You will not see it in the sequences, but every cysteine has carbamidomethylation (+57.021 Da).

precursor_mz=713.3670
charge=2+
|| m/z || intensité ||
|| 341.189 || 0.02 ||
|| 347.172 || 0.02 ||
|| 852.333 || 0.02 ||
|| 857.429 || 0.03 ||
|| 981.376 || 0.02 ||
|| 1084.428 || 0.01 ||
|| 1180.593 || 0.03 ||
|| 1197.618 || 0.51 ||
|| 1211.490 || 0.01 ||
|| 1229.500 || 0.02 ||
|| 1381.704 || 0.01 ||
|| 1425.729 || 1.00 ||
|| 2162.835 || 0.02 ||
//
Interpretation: IDPSRPMTPQQR (low)
Peak annotations: 857.429: y7, 1197.618: y10 +PSR, 1180.593: y10-NH3, 1425.729: precursor

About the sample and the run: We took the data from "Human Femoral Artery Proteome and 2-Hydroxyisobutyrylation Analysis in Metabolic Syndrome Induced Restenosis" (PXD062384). Taxon: Homo sapiens. Protease for the digest: trypsin. Recorded on timsTOF Pro. These are deconvoluted peaks, so an ion of higher charge, the precursor included, can appear at its 1+ m/z.